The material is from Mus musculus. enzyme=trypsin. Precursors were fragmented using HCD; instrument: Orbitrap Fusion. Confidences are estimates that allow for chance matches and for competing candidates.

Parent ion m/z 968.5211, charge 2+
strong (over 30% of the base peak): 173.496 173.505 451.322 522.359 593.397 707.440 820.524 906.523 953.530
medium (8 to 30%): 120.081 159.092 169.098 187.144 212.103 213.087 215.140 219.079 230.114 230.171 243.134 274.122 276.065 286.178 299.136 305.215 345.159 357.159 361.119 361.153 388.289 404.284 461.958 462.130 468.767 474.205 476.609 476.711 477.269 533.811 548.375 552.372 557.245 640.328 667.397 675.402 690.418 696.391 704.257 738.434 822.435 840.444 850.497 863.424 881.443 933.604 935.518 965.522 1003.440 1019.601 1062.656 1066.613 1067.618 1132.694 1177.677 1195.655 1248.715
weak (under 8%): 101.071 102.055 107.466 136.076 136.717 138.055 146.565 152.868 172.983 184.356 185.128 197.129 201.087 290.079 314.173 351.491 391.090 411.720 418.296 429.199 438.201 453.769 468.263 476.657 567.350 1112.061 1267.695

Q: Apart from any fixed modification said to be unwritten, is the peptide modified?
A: Yes, the peptide is modified: carbamidomethylation on C5 and a TMTpro tag on K15.

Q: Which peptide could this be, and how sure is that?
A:
- TIAEC[Carbamidomethyl]LADELINAAK[TMTpro], probability 99%

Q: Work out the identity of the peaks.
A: y1 = 451.32, y2 = 522.36, y3 = 593.40, y4 = 707.44, y5 = 820.52, y6 = 933.60, y7 = 1062.66, y8 = 1177.68, y9 = 1248.72, b2 = 215.14, b3 = 286.18, b9 = 1003.44, y4-17 = 690.42, b2-18 = 197.13, b5-18 = 557.25, a2 = 187.14, internal-IAE = 314.17, internal-C[Carbamidomethyl]LA = 345.16, internal-AEC[Carbamidomethyl] = 361.12, internal-LADE = 429.20, internal-IAEC[Carbamidomethyl] = 474.21, imm E = 102.06, cleaved tag = 305.22

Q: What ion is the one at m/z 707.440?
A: The peak at m/z 707.440 comes from y4, that is, the last 4 residues (NAAK), charge 1+.

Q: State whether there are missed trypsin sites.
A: Zero missed sites.

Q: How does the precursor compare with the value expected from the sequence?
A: Compared with the calculated m/z (968.5227), the error amounts to -1.6 ppm.